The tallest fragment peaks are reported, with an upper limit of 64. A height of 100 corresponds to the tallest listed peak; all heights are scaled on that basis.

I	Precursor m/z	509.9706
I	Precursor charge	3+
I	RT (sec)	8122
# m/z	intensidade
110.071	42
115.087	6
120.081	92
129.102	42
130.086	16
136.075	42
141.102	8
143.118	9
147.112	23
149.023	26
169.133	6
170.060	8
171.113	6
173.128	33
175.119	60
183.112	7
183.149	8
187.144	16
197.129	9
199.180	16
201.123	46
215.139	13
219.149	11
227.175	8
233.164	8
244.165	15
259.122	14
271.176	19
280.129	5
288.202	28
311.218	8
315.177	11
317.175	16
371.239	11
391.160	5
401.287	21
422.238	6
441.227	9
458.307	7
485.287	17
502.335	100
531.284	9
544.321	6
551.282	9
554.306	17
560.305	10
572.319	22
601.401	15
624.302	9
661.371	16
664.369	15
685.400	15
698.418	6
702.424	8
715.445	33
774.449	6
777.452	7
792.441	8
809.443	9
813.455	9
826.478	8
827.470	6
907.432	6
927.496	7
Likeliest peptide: KGWLSLQNVTLLR (prob. 0.99)
Mods: none | Molecular formula: C70H118N20O18 | Monoisotopic mass: 1526.8933 Da | Matched intensity: 35% | Backbone bonds with an ion: 9 of 12 | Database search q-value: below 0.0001 | Neutral mass: 1526.890 Da | Residues the ladder does not order: K1-L4
What each peak is:
ion	m/z
y1	175.119
y2	288.202
y3	401.287
y4	502.335
y5	601.401
y6	715.445
b4	485.287
b5	572.319
b6	685.400
b7	813.455
b8	927.496
y2-NH3	271.176
y6-NH3	698.418
y7-NH3	826.478
b5-H2O	554.306
a5	544.321

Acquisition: The analysed material came from Schistosoma mansoni. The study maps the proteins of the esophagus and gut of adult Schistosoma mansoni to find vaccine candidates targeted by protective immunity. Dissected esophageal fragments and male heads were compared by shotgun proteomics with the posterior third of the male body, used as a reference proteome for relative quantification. The sample: material: male posterior third (back end); time: adult, 45 days after mouse infection; sex: male. enzyme=trypsin.